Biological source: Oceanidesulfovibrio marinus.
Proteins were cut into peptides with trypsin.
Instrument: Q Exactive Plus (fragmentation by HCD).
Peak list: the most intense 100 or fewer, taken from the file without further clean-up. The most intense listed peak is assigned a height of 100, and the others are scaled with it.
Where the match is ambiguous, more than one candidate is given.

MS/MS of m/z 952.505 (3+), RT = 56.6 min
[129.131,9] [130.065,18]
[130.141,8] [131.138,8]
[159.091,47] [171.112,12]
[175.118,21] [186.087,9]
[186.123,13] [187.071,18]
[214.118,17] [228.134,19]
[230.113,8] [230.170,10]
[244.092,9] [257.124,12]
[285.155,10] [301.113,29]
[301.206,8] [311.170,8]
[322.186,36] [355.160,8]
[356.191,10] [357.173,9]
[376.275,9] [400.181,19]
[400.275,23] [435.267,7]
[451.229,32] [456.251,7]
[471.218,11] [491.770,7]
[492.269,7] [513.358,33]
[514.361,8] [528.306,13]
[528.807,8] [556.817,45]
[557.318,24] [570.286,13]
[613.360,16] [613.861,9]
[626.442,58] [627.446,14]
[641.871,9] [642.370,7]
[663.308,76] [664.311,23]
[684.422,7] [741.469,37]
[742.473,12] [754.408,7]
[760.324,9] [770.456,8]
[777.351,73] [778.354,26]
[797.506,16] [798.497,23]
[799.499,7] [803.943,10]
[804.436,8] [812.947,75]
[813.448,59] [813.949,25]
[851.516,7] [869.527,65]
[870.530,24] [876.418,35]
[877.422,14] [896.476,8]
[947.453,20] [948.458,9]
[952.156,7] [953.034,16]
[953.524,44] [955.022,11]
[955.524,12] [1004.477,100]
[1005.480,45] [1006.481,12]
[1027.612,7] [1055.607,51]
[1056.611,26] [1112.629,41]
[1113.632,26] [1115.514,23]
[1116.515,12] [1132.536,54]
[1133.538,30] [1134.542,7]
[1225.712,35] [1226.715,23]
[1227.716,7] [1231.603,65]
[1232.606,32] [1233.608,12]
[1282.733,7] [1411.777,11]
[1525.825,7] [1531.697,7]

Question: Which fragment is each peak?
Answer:
y9: 1004.477
y5: 663.308
y6: 777.351
b7: 869.527
y11: 1231.603
b4: 626.442
y10: 1132.536
b8: 1055.607
imm W: 159.091
y9 M+1: 1005.480
b9: 1112.629
b5: 741.469
y2: 322.186
y7: 876.418
b10: 1225.712
b3: 513.358
y11 M+1: 1232.606
y3: 451.229
y10 M+1: 1133.538
int(GEN): 301.113
y6 M+1: 778.354
b8 M+1: 1056.611
b9 M+1: 1113.632
b7 M+1: 870.530
b6: 798.497
y5 M+1: 664.311
b2: 400.275
b10 M+1: 1226.715
y1: 175.118
y8: 947.453
int(GENV): 400.181
int(VQ): 228.134
int(GE): 187.071
int(NV): 214.118
b4 M+1: 627.446
y7 M+1: 877.422
int(NV-CO): 186.123
b5 M+1: 742.473
int(QGA): 257.124
int(GL): 171.112
y11 M+2: 1233.608
y9 M+2: 1006.481
b12: 1411.777
whole tag: 230.170
int(VQGA): 356.191
int(VQG): 285.155
int(QG): 186.087
int(EN): 244.092
y6-NH3: 760.324
tag reporter: 129.131
y8 M+1: 948.458
b3 M+1: 514.361
tag reporter: 130.141
b1: 301.206
tag reporter: 131.138
int(VNP): 311.170
b11: 1282.733
b13: 1525.825
y10 M+2: 1134.542
b10 M+2: 1227.716
b7-H2O: 851.516
b6 M+1: 799.499
a8: 1027.612

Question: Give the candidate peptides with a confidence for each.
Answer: [TMT6plex]-AVLIN[Deamidated]GAWGLGENVVQGAVNPDEFR (prob. 0.99)

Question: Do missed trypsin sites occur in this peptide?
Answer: None present.